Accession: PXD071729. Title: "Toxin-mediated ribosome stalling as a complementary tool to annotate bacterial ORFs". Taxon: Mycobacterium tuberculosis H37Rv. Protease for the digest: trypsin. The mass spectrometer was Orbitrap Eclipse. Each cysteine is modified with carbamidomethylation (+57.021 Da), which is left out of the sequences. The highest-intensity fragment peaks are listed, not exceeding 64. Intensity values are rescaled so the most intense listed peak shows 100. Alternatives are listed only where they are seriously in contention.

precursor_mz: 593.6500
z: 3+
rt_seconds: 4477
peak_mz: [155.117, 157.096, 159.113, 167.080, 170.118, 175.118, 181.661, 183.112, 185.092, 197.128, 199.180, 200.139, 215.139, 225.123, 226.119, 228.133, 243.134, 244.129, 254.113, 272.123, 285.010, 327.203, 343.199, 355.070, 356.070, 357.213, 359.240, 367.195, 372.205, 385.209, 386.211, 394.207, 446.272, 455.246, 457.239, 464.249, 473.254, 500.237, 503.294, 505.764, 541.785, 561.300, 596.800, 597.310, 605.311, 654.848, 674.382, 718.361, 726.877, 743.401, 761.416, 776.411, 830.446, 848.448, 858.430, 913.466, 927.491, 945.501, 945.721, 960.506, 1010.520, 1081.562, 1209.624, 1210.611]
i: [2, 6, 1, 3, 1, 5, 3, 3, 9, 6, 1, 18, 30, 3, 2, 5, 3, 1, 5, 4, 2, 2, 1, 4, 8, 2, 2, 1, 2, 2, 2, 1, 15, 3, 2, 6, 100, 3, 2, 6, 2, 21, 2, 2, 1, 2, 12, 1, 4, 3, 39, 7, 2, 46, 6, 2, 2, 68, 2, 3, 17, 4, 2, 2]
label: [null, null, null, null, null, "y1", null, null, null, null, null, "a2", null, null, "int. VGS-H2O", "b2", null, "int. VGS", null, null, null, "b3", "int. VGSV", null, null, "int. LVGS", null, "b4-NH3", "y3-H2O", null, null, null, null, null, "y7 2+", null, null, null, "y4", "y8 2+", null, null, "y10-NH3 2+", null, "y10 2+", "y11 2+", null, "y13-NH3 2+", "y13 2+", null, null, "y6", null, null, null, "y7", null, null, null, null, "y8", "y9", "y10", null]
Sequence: NLVGSVQAPHCILNTR (confidence 99%)
Molecular formula: C75H127N25O23S; Calculated monoisotopic mass: 1777.9257 Da; Precursor error: +1.4 ppm; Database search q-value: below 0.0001; Source protein: Putative diacyglycerol O-acyltransferase Rv3480c (Rv3480c, P9WKA7); Protein positions: 251-266; Neutral mass: 1777.928 Da; Stretches of unproven order: N1-L2, G4-S5, C11-I12, L13-T15
Further peaks fit a co-eluting peptide: ELPSSLDSALR/2 at m/z 594.32, with 243.134 is b2 | 359.240 is y3 | 446.272 is y4 | 561.300 is y5 | 674.382 is y6 | 761.416 is y7 | 848.448 is y8 | 945.501 is y9